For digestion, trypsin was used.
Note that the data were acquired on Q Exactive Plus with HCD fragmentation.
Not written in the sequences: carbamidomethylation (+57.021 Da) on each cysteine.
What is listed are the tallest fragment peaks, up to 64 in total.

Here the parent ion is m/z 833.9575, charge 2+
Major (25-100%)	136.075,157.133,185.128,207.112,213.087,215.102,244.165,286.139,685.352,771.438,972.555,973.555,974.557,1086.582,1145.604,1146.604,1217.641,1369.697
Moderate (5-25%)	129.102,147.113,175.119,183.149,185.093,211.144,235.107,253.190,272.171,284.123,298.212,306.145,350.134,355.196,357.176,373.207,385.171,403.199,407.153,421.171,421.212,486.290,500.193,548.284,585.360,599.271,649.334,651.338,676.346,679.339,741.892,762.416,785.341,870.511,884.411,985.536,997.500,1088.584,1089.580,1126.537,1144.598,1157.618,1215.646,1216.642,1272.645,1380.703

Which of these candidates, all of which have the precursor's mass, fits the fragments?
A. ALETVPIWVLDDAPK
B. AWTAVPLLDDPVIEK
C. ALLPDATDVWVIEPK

Candidate C. Count of matched b and y ions: 4 for A, 2 for B and 16 for C.

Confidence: firm
Fragment matches: 129.102: y1-H2O, 147.113: y1, 157.133: a2, 183.149: internal LP-CO, 185.093: internal PD-CO, 185.128: b2, 211.144: internal LP, 213.087: internal PD, 244.165: y2, 284.123: internal PDA, 298.212: b3, 355.196: y3-H2O, 373.207: y3, 385.171: internal PDAT, 486.290: y4, 585.360: y5, 676.346: y12-H2O++, 685.352: y12++, 741.892: y13++, 771.438: y6, 870.511: y7, 985.536: y8, 1086.582: y9, 1157.618: y10, 1272.645: y11, 1369.697: y12
Probable second peptide in the scan: VDAYAGDPILTLMER, 2+, precursor 832.42. Ions: 175.119: y1, 215.102: b2, 286.139: b3, 548.284: y4, 649.334: y5, 762.416: y6, 972.555: y8, 1144.598: y10